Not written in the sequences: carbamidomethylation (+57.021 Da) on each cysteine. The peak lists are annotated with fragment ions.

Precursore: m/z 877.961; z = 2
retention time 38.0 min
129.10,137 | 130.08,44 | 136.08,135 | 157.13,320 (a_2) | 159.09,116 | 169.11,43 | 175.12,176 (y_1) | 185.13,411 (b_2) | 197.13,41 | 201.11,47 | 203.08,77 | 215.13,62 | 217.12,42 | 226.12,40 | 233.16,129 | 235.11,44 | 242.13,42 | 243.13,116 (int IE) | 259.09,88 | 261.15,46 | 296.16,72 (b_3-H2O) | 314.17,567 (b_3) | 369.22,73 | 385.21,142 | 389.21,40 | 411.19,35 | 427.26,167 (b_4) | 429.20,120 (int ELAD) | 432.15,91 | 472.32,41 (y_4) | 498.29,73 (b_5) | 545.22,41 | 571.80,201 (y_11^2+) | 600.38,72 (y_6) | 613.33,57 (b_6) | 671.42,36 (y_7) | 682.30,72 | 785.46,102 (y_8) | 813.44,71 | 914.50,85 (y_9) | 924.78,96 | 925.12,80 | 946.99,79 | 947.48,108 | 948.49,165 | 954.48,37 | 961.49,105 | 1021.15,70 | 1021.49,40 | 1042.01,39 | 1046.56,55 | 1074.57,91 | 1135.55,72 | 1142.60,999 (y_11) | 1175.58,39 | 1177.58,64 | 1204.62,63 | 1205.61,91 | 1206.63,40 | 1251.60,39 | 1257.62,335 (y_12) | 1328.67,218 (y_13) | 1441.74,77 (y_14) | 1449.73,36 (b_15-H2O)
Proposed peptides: {"AIELADPMENAGAALIR": 0.99}
PTMs: none | Calculated monoisotopic mass: 1753.9033 Da | Cleavages seen: 11 of 16 | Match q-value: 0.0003 | Stretches of unproven order: A1-I2, P7-M8, G12-A13, A14-I16

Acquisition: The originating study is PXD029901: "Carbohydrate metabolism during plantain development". The analysed material came from Musa AAB Group. Conditions of this sample: material: fruit pulp; extract: phenol extraction, ammonium acetate precipitation, tryptic digest. The digest was prepared with trypsin. MS used: Q Exactive.